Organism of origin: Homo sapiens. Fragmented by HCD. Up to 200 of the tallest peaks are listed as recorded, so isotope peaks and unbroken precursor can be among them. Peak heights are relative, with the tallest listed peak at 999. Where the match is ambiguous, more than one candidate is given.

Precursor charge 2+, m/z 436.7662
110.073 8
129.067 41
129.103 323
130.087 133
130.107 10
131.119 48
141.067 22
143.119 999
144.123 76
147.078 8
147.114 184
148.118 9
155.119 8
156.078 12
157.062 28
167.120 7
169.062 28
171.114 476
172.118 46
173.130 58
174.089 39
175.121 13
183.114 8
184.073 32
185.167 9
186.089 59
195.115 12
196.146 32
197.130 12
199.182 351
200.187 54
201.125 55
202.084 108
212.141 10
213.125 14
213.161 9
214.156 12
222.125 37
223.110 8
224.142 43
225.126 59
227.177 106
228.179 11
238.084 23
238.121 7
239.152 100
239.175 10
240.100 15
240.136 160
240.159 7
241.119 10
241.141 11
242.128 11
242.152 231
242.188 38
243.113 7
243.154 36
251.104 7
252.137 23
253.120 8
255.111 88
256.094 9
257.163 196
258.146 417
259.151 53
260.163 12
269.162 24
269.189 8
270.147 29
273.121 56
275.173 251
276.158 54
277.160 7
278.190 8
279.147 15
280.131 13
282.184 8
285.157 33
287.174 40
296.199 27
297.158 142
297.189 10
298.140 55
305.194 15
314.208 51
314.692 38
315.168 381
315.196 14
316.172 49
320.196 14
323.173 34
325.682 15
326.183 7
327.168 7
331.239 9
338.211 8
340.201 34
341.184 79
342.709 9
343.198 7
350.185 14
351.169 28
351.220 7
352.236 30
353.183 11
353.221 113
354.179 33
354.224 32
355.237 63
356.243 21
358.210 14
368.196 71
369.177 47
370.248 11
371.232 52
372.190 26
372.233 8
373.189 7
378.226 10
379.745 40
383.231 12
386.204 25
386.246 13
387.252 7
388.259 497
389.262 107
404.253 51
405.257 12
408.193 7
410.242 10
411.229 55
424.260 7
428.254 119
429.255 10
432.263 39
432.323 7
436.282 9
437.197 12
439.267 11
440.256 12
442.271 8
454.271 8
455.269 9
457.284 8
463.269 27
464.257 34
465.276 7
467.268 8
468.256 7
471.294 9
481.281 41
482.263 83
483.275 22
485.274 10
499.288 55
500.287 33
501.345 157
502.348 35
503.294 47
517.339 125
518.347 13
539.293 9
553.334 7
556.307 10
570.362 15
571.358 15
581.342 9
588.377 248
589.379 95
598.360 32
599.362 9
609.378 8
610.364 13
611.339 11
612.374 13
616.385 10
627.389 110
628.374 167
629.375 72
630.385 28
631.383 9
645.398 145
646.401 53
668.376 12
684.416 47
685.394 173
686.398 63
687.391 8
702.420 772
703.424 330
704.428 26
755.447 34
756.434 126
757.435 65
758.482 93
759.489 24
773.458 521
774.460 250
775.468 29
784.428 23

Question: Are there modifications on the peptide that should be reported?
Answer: No, none.

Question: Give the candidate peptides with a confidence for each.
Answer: VANSILQK (99%)

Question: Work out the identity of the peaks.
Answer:
y1-H2O+	129.103
y1-NH3+	130.087
y1-H2O+ M+1	130.107
a2+	143.119
a2+ M+1	144.123
y1+	147.114
y1+ M+1	148.118
b2+	171.114
b2+ M+1	172.118
internal SI-CO	173.130
internal NS-CO	174.089
internal SI-H2O	183.114
internal NS-H2O	184.073
internal AN	186.089
internal IL-CO	199.182
internal IL-CO M+1	200.187
internal SI	201.125
internal NS	202.084
internal LQ-CO	214.156
internal IL	227.177
internal IL M+1	228.179
internal LQ	242.152
internal LQ M+1	243.154
internal ANS-H2O	255.111
a3+	257.163
y2-NH3+	258.146
y2-NH3+ M+1	259.151
internal ANS	273.121
y2+	275.173
b3+	285.157
internal SIL-H2O	296.199
internal NSI-H2O	297.158
internal SIL	314.208
internal NSI	315.168
internal NSI M+1	316.172
y6-H2O++	342.709
y6-NH3++	343.198
b4-H2O+	354.179
internal ILQ	355.237
internal ILQ M+1	356.243
y3-H2O+	370.248
y3-NH3+	371.232
b4+	372.190
y3-NH3+ M+1	372.233
y7-H2O++	378.226
internal ANSI	386.204
y3+	388.259
y3+ M+1	389.262
precursor-NH3++	428.254
internal SILQ	442.271
b5-H2O+	467.268
b5+	485.274
y4+	501.345
y4+ M+1	502.348
y5-H2O+	570.362
y5+	588.377
y5+ M+1	589.379
b6+	598.360
b6+ M+1	599.362
y6-H2O+	684.416
y6-NH3+	685.394
y6-NH3+ M+1	686.398
y6+	702.420
y6+ M+1	703.424
y6+ M+2	704.428
y7-H2O+	755.447
y7-NH3+	756.434
y7-NH3+ M+1	757.435
y7+	773.458
y7+ M+1	774.460
y7+ M+2	775.468

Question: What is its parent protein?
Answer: Cytosolic 5'-nucleotidase 3A (NT5C3A, Q9H0P0), residues 327 to 334.

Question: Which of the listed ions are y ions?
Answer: y1, y2, y3, y4, y5, y6 and y7.

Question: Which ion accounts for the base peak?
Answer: The identity of the m/z 143.119 peak is a2+: the first 2 residues (VA), charge 1+, minus CO.